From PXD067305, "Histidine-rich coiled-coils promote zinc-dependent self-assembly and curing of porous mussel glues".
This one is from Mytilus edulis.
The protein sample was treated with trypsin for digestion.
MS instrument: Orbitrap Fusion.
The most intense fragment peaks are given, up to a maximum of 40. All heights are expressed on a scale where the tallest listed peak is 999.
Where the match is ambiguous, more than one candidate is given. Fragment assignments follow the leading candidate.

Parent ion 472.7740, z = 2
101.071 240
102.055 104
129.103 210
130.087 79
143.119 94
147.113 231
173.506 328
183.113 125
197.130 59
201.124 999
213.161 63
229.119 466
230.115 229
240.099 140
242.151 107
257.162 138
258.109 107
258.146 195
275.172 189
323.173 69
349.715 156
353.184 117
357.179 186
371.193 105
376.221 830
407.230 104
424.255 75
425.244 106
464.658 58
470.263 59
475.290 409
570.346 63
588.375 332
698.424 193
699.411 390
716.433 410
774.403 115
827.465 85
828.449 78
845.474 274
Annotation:
101.071	imm. Q
102.055	imm. E
129.103	y1-H2O
130.087	y1-NH3
147.113	y1
201.124	a2
213.161	internal-LV
229.119	b2
230.115	internal-TQ
240.099	internal-EQ-H2O
242.151	internal-QL
257.162	y2-H2O
258.109	internal-EQ
258.146	y2-NH3
275.172	y2
349.715	y6-H2O 2+
353.184	internal-EQL-H2O
357.179	b3
371.193	internal-EQL
376.221	y3
470.263	b4
475.290	y4
588.375	y5
698.424	y6-H2O
699.411	y6-NH3
716.433	y6
827.465	y7-H2O
828.449	y7-NH3
845.474	y7
Candidates: {"VEQLVTQK": "99%"}
Modifications: none
Theoretical neutral mass: 943.5338 Da
Matched intensity: 86%
Cleavages seen: 7 of 7
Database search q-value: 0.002
Taxon: Mytilus edulis
Measured neutral mass: 943.533 Da
Order not shown by the fragments: none